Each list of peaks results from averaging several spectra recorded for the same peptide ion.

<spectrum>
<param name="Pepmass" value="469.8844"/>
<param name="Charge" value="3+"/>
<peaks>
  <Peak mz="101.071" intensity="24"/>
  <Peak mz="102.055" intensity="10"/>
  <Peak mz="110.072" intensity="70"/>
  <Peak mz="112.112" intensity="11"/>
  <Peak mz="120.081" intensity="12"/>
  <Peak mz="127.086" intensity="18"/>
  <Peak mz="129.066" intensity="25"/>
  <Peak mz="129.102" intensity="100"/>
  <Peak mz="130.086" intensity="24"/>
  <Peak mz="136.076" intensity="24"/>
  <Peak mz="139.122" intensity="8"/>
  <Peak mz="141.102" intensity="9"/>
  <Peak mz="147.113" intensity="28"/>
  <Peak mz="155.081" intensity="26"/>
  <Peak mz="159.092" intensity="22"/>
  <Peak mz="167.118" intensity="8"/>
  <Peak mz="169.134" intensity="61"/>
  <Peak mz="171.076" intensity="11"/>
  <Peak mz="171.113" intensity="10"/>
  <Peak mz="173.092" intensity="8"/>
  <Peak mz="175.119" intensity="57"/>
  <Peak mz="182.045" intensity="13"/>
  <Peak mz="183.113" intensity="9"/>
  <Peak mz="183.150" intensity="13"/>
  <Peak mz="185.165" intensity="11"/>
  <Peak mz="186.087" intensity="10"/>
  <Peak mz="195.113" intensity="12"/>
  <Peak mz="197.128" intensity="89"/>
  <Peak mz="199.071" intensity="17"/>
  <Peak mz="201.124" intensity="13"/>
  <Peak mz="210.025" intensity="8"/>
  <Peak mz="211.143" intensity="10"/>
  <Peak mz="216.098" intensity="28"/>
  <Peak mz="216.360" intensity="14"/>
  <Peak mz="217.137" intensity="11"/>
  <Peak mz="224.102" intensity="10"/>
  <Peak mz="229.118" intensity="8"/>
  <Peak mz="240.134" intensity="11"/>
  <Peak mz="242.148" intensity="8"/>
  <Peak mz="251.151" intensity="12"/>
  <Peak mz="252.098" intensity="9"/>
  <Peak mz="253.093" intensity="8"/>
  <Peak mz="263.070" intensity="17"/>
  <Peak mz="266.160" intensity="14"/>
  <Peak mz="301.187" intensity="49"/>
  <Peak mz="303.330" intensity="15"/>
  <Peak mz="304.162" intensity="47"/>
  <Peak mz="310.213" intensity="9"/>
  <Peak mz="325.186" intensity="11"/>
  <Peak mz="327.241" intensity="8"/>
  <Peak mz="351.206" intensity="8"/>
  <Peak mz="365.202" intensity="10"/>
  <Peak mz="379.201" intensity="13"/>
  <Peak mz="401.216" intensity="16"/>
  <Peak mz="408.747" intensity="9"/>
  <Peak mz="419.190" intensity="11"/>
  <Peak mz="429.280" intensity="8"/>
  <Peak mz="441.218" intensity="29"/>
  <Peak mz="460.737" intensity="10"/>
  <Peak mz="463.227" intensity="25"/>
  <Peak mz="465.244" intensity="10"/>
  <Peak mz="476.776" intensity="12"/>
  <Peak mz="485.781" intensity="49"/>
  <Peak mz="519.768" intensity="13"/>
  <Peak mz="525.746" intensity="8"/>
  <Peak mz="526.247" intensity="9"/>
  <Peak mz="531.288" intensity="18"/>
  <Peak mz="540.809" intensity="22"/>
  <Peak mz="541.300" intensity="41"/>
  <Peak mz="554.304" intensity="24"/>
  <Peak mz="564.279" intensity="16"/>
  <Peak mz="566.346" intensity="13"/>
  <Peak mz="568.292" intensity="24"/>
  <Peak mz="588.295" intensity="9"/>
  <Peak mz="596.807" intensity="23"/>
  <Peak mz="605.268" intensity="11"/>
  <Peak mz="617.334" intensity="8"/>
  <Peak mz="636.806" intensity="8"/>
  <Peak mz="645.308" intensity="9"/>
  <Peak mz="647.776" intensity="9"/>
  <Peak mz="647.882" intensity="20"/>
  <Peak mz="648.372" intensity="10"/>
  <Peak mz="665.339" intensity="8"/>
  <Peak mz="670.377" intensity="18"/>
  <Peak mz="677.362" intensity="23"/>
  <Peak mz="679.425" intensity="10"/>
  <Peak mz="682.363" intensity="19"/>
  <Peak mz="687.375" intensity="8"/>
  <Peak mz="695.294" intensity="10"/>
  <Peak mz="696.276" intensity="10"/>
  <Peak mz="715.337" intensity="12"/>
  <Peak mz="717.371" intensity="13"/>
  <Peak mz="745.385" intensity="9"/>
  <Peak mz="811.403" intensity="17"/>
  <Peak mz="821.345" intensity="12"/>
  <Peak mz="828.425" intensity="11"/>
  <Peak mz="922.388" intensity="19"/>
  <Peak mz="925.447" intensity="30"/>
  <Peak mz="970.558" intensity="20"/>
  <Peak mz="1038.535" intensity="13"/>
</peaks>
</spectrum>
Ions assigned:
102.055 imm. E
159.092 imm. W
175.119 y(1)
201.124 a(2)
229.118 b(2)
304.162 y(2)
419.190 y(3)
525.746 y(8)++
526.247 y(8)++ M+1
605.268 y(4)
647.776 y(10)++
821.345 y(6)
922.388 y(7)
Call: LDEKTSEWDER (highly likely)
Modified residues: none | Molecular formula: C59H90N16O24 | Explained intensity: 13% | Order taken from the database: S6-E7

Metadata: Sampled organism(s): Escherichia coli. The peptide ions were fragmented by HCD.